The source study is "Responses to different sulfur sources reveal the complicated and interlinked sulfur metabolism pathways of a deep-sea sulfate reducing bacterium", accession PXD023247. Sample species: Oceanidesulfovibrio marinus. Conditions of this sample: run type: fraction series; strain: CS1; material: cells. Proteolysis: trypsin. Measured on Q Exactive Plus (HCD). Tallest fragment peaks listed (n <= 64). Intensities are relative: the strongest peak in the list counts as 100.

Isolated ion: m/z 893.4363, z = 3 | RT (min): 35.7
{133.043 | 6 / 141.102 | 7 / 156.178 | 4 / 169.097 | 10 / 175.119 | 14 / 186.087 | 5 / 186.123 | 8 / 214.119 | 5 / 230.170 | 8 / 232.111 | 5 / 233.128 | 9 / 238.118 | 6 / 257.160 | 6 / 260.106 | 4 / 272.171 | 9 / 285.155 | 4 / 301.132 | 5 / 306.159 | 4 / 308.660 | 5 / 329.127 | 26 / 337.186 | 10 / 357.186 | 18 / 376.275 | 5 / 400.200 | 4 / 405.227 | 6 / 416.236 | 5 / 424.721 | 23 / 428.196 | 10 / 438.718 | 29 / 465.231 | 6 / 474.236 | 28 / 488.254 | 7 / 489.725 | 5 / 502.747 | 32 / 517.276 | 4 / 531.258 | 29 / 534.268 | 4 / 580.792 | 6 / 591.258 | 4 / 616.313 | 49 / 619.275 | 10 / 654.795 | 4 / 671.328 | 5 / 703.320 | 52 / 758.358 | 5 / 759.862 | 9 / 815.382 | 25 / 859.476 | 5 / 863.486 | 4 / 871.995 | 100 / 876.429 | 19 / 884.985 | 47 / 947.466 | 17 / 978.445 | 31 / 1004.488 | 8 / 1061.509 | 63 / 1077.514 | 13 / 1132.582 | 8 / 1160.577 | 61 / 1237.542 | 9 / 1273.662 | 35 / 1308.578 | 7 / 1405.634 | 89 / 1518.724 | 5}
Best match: [+229.1629]-EEQPYAGGVIPAC[+57.0215]VYGSHEVMR - almost certain, 99%
PTMs: a TMT 6/10/11-plex tag on the N-terminus and carbamidomethylation on C13; Elemental formula: C114[13C]4H181N30[15N]O36S2; Matched intensity: 62%; Cleavages seen: 19 of 21; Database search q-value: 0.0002; Measured neutral mass: 2677.287 Da
Peak assignments: 133.043 (C(cam) immonium), 141.102 (int(PA-CO)), 169.097 (int(PA)), 175.119 (y1), 186.087 (int(AGG)), 214.119 (int(GGV)), 230.170 (tag ion), 232.111 (int(C[+57.0215]V-CO)), 260.106 (int(C[+57.0215]V)), 285.155 (int(AGGV)), 306.159 (y2), 329.127 (int(PAC[+57.0215])), 405.227 (y3), 428.196 (int(PAC[+57.0215]V)), 488.254 (b2), 489.725 (y8++), 534.268 (y4), 591.258 (int(PAC[+57.0215]VY)), 616.313 (b3), 619.275 (y10++), 654.795 (y11++), 671.328 (y5), 703.320 (y12++), 758.358 (y6), 759.862 (y13++), 815.382 (y7), 876.429 (b5), 947.466 (b6), 978.445 (y8), 1004.488 (b7), 1061.509 (b8), 1077.514 (y9), 1132.582 (a9), 1160.577 (b9), 1237.542 (y10), 1273.662 (b10), 1308.578 (y11), 1405.634 (y12), 1518.724 (y13)